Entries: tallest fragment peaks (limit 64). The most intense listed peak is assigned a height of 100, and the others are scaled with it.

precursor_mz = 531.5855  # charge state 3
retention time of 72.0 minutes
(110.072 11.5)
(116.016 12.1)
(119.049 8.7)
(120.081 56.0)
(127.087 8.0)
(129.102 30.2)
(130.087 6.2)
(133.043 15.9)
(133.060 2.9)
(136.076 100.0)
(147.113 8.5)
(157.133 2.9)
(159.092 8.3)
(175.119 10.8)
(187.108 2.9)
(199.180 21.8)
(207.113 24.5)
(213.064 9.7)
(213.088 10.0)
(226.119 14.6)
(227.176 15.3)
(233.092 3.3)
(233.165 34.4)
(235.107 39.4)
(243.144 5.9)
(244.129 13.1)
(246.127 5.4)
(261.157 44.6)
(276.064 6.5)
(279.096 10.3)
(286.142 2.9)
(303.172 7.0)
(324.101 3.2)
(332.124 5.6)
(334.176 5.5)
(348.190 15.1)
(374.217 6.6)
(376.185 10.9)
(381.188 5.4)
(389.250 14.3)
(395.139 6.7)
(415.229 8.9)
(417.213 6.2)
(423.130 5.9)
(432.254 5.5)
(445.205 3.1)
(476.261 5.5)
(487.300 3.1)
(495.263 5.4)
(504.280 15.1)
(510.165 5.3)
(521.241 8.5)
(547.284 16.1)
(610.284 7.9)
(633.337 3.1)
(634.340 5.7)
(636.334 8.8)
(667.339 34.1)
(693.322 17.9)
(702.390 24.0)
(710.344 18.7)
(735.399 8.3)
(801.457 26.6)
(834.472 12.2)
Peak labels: imm. Y 136.076, imm. F 120.081, y(2) 261.157, b(2) 235.107, y(1)-H2O 129.102, a(2) 207.113, y(5) 710.344, y(5)-NH3 693.322, y(4) 547.284, imm. C(cam) 133.043, b(3) 348.190, y(2)-NH3 244.129, internal LFD 376.185, internal YD 279.096, y(3)-NH3 415.229, y(1) 147.113, b(5) 610.284, internal DC[Carbamidomethyl] 276.064, y(1)-NH3 130.087, y(2)-H2O 243.144, internal FDC[Carbamidomethyl] 423.130, y(3) 432.254, b(4) 495.263
Candidate sequences:
- YALFDC[Carbamidomethyl]IYDK[Carbamyl]NK - high
Modified residues: carbamidomethylation on C6 and carbamylation on K10 | Chemical formula: C72H105N17O22S | Monoisotopic mass: 1591.7341 Da | Mass error: +0.4 ppm | Matched intensity: 54% | Organism: Dreissena polymorpha | Measured neutral mass: 1591.735 Da | Order not fixed by the main ion series: Y1-A2, C6-I7

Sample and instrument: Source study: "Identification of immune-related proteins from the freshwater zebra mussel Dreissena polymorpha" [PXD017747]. Sample organism: Dreissena polymorpha. The protease used was trypsin. MS instrument: Q Exactive HF.